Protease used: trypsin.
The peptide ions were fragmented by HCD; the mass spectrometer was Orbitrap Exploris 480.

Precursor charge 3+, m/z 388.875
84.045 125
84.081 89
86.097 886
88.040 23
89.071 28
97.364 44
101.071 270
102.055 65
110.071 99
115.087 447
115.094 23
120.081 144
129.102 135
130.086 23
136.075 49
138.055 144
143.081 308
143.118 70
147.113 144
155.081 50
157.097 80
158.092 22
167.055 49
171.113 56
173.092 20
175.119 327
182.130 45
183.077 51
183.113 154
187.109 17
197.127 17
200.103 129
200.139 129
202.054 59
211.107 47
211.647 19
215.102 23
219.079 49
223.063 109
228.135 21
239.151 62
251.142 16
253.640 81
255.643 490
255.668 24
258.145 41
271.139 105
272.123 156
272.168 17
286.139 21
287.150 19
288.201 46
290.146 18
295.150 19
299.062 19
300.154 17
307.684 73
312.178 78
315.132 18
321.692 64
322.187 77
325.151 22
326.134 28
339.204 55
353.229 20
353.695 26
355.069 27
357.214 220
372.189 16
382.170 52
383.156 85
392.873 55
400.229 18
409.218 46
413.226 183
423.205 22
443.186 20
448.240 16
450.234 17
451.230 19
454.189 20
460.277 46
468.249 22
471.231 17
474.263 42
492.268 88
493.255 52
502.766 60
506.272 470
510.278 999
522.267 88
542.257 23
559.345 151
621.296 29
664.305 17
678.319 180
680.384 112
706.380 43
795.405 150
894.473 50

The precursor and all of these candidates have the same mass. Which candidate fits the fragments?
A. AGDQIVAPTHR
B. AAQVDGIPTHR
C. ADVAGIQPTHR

AAQVDGIPTHR, labeled B.

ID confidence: 99%
Identified fragments:
84.05,imm. Q-NH3
86.10,imm. L/I
88.04,imm. D
101.07,imm. Q
110.07,imm. H
115.09,a2
143.08,b2
143.12,internal GI-CO
158.09,y1-NH3
171.11,internal GI
175.12,y1
187.11,internal VD-CO
200.10,internal AQ
200.14,internal QV-CO
215.10,internal VD
228.14,internal QV
255.64,y4²⁺
271.14,b3
272.12,internal VDG
286.14,internal DGI
295.15,y2-NH3
312.18,y2
413.23,y3
492.27,y4-H2O
493.26,y4-NH3
502.77,y9-H2O²⁺
510.28,y4
542.26,b6
680.38,y6
795.41,y7
894.47,y8